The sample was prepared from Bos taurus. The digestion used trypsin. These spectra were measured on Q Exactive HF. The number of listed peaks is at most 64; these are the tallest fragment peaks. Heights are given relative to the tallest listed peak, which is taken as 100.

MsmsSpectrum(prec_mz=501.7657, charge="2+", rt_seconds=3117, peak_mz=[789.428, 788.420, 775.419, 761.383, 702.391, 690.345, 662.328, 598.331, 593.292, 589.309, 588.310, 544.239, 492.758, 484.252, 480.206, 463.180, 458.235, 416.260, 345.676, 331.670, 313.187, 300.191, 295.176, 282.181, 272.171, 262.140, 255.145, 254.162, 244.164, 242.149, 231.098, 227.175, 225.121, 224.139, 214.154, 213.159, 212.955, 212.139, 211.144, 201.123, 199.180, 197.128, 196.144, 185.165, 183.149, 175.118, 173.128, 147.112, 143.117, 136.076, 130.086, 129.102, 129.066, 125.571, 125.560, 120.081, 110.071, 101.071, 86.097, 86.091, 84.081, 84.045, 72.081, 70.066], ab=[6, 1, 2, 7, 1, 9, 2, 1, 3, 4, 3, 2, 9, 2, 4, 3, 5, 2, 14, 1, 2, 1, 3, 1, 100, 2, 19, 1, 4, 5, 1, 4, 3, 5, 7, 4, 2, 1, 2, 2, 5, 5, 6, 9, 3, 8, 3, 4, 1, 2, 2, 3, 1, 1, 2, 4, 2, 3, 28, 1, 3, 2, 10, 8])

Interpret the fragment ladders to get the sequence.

The precursor appears at m/z 501.7657 with charge 2+; its neutral mass is 1001.517 Da.

y ladder as read from the C-terminus, with water plus a proton (19.018) as the base:
y1 147.112: +128.094 = K
y2 262.140: +115.028 = D
y 480.206: +218.066 = a gap that fits A + M(+15.99), or M + S (order open)
y 593.292: +113.086 = L/I
y 690.345: +97.053 = P
y 761.383: +71.038 = A
Beyond the last y ion, up to the whole peptide (MH+): 241.14 = a gap that fits L/I + Q (order open)

Take a proton (1.007) as the start and read the b series from the N-terminus:
b2 242.149: +241.142 = a gap that fits L/I + Q (order open)
b3 313.187: +71.038 = A

That gives {241.142}APL{218.066}DK; these steps do not settle the rest. I and L are not distinguished.

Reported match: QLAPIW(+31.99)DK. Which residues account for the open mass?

The gap of 241.142 is QL, calculated 241.143.
The gap of 218.066 is W(+31.99), calculated 218.069.
Total: 1001.518 Da calculated, 1001.517 Da from the precursor.

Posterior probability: 90%
Peak assignments: imm(P) 70.066, imm(Q-NH3) 84.045, imm(K-NH3) 84.081, imm(L/I) 86.097, a1 101.071, y1-H2O 129.102, y1-NH3 130.086, y1 147.112, a2 214.154, b2-H2O 224.139, b2-NH3 225.121, b2 242.149, y2 262.140, int(LAP) 282.181, b3-H2O 295.176, b3 313.187, y5^2 345.676, y3-NH3 463.180, y3 480.206, precursor-H2O^2 492.758, int(PIW(+31.99)D) 544.239, y4 593.292, y5 690.345, y6 761.383